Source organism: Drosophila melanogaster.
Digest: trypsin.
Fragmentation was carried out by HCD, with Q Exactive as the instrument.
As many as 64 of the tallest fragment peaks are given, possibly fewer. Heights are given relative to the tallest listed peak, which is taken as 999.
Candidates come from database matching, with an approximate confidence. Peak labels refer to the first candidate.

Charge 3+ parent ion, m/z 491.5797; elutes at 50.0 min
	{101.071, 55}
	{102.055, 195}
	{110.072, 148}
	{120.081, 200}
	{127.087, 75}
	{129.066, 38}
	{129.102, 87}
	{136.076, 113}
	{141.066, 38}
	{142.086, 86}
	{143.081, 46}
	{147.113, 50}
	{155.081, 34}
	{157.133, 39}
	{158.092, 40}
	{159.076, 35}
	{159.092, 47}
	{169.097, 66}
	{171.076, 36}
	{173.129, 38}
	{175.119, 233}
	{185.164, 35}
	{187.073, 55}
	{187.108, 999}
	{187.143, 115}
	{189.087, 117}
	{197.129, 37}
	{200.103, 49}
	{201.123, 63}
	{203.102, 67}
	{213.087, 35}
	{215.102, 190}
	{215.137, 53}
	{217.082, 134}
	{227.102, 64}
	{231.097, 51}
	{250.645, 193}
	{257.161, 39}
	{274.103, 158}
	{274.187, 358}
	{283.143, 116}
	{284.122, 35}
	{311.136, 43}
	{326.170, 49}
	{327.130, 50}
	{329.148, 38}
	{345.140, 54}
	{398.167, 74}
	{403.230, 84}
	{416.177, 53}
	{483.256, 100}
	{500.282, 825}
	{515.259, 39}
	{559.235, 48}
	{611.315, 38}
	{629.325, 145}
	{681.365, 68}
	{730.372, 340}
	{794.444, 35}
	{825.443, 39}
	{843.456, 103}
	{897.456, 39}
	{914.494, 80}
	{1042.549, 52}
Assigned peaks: 175.12 (y1 +R); 274.19 (y2 +V); 403.23 (y3 +E); 500.28 (y4 +P); 250.65 (y4^2); 629.33 (y5 +E); 730.37 (y6 +T); 843.46 (y7 +L); 914.49 (y8 +A); 1042.55 (y10 +GA); 215.10 (b2 +DV); 559.24 (b6); 158.09 (y1-NH3); 257.16 (y2-NH3); 483.26 (y4-NH3); 611.32 (y5-H2O); 825.44 (y7-H2O); 284.12 (b3-H2O); 187.11 (a2); 101.07 (int(GA-CO)); 129.07 (int(GA)); 143.08 (int(AA)); 159.08 (int(EG-CO)); 187.07 (int(EG)); 187.14 (int(LT-CO)); 189.09 (int(SE-CO)); 197.13 (int(LT-H2O)); 200.10 (int(GAA)); 203.10 (int(TE-CO)); 213.09 (int(TE-H2O)); 215.14 (int(LT)); 217.08 (int(SE)); 227.10 (int(EP)); 231.10 (int(TE)); 274.10 (int(SEG)); 326.17 (int(PEV)); 329.15 (int(EGAA)); 345.14 (int(SEGA)); 102.06 (E immonium)
Peptide call: DVSEGAALTEPEVR, probability 99%
Chemical formula: C61H101N17O25
Calculated mass: 1471.7155 Da
Error: +1.2 ppm
Source protein: LD46404p (Dmel\CG16753, Q9VZV8)
Residues: 109-122
Measured neutral mass: 1471.717 Da